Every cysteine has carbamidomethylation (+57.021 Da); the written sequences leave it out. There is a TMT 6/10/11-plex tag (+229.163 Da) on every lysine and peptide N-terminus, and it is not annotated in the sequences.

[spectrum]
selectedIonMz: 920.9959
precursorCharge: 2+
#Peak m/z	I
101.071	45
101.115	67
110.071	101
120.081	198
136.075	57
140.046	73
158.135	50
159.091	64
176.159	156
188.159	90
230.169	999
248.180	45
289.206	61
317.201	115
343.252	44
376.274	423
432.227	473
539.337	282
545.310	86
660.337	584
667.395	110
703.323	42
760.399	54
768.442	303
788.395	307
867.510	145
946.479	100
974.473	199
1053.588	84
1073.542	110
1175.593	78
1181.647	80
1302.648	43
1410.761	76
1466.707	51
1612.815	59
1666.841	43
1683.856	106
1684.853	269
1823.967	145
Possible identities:
1. SDLDQWVTQYK | 99%
Modified residues: only the fixed ones
Chemical formula: C78[13C]8H131N17[15N]2O25
Calculated monoisotopic mass: 1839.9773 Da
Mass error: -0.0 ppm
Bonds covered: 10 of 10
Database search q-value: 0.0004
Neutral mass: 1839.977 Da
Order not shown by the fragments: none
Marked peaks: 376.274 [y1] | 539.337 [y2] | 667.395 [y3] | 768.442 [y4] | 867.510 [y5] | 1053.588 [y6] | 1181.647 [y7] | 317.201 [b1] | 432.227 [b2] | 545.310 [b3] | 660.337 [b4] | 788.395 [b5] | 974.473 [b6] | 1073.542 [b7] | 1302.648 [b9] | 289.206 [a1] | 760.399 [a5] | 946.479 [a6] | 101.071 [Q immonium] | 136.075 [Y immonium] | 159.091 [W immonium] | 230.169 [whole tag]

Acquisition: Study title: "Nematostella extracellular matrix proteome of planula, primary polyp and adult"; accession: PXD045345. Taxon: Nematostella vectensis. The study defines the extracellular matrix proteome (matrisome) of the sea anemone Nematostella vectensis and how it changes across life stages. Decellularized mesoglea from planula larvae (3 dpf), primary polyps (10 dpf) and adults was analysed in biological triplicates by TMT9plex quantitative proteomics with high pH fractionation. Experimental condition: material: decellularized mesoglea (extracellular matrix). enzyme=trypsin. Analysis was carried out on Q Exactive.